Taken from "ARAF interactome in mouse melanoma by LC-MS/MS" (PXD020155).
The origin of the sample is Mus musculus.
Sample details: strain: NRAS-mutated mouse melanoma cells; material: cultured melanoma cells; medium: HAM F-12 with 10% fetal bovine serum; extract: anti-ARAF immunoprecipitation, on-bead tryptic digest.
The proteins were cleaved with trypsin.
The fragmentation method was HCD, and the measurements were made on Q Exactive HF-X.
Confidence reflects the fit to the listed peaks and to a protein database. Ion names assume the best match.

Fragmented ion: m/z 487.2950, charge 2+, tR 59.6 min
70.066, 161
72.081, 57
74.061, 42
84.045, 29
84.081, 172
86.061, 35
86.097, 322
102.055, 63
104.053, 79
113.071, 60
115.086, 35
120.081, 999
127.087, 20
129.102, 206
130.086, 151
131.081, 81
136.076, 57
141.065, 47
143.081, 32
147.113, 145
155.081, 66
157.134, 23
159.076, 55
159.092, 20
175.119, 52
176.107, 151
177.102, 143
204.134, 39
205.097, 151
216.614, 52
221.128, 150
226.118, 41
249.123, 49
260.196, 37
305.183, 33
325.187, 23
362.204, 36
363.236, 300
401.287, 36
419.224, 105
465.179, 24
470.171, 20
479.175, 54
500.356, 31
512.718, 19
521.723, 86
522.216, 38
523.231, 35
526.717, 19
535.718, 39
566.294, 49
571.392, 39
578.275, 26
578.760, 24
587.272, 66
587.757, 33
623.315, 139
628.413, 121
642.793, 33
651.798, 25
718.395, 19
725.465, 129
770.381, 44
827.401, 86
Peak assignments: y1+ = 175.12, y3+ = 401.29, y4+ = 500.36, y5+ = 571.39, y6+ = 628.41, y7+ = 725.47, y7++ = 363.24, b2+ = 249.12, a2+ = 221.13, int. PG-CO = 127.09, int. PG = 155.08, int. PGA = 226.12, int. PGAV = 325.19, imm. P = 70.07, imm. V = 72.08, imm. T = 74.06, imm. L/I = 86.10, imm. F = 120.08
Best candidate: FTPGAVLLR (very high, 99%)
Modifications: none; Theoretical neutral mass: 972.5757 Da; Protein: Zinc finger CCCH domain-containing protein 13 (Zc3h13, E9Q784); Protein's organism: Mus musculus; Measured neutral mass: 972.575 Da
Probably co-isolated: FGFGFGGTGK (2+), giving y1+ = 147.11, y2+ = 204.13, b2+ = 205.10, y3+ = 305.18, y4+ = 362.20, y5+ = 419.22, y6+ = 566.29, y7+ = 623.32, y8+ = 770.38, y9+ = 827.40